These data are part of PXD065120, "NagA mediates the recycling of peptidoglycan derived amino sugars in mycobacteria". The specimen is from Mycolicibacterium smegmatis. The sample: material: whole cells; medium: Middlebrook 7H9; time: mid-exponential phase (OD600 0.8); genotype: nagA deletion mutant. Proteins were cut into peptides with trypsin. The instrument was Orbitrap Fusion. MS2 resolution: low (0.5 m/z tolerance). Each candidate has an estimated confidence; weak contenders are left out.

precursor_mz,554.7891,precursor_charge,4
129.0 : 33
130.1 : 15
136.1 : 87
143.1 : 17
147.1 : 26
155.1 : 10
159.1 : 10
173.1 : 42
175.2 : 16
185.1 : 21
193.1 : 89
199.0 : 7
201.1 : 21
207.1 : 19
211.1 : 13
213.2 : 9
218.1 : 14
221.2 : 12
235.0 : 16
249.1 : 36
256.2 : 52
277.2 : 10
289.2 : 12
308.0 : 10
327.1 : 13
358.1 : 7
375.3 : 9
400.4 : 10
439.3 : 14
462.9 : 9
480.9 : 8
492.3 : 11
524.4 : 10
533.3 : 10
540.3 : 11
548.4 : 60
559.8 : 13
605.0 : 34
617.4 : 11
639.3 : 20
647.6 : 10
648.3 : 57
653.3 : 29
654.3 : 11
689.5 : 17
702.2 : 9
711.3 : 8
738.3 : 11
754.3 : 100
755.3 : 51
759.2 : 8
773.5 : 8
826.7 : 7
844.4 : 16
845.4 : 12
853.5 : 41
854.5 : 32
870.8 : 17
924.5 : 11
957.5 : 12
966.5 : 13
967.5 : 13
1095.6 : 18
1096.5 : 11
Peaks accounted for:
ion	m/z
y1	147.1
y2	218.1
y3	289.2
y7	773.5
y8	844.4
y9	957.5
y13^2+	689.5
y16^2+	870.8
y18^3+	647.6
b2	277.2
b6	711.3
y1-H2O	129.0
y2-NH3	201.1
a2	249.1
Y immonium	136.1
Leading candidate: IYAESFKGPEHLAEVQQAAK
Conf.: confident
Alternatives: none close
Chemical formula: C100H154N26O31
Calculated mass: 2215.1273 Da
Precursor error: -0.0 ppm
Share of listed intensity explained: 24%
Cleavages seen: 10 of 19
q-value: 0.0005
From protein: Phosphoglucomutase, alpha-D-glucose phosphate-specific (pgm, A0QUA6)
Neutral mass: 2215.127 Da
Residues whose order the peaks leave open: I1-Y2, A3-E4, S5-F6, G8-H11, E14-Q17